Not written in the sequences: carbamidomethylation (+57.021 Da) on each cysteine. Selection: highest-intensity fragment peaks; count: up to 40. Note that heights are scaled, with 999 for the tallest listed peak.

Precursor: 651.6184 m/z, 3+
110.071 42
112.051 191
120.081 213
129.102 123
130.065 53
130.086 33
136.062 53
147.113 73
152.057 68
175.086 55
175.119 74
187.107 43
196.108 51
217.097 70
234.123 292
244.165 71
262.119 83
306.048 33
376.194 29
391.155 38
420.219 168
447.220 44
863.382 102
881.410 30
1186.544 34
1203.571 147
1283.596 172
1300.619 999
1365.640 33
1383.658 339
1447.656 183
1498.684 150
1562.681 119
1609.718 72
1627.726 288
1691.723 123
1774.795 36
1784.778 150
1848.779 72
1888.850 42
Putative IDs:
1. NFEDM[Oxidation]PPSRPGSSDTSGR (confidence 90%)
Modifications: oxidation on M5
Formula: C78H121N25O32S
Calculated monoisotopic mass: 1951.8330 Da
Error: +0.2 ppm
Matched intensity: 71%
Bond coverage: 8 of 17
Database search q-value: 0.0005
Neutral mass: 1951.833 Da
Order not shown by the fragments: N1-F2, P7-R9, P10-D14, T15-G17
Peak identities: y13 at 1300.619; y14-CH4SO at 1383.658; a2 at 234.123; y16-CH4SO at 1627.726; F immonium at 120.081; y14 at 1447.656; y13-NH3 at 1283.596; y4 at 420.219; y15-CH4SO at 1498.684; y12 at 1203.571; y16 at 1691.723; y15 at 1562.681; y9 at 863.382; b2 at 262.119; y1 at 175.119; y17-CH4SO at 1774.795; y12-NH3 at 1186.544

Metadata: Species listed for the study: Spodoptera frugiperda and Trichoplusia ni. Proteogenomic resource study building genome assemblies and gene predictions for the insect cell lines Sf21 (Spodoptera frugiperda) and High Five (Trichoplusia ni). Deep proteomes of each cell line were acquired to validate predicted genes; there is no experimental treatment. Protein cleavage by trypsin. Note that fragments of known charge are reported as if singly charged.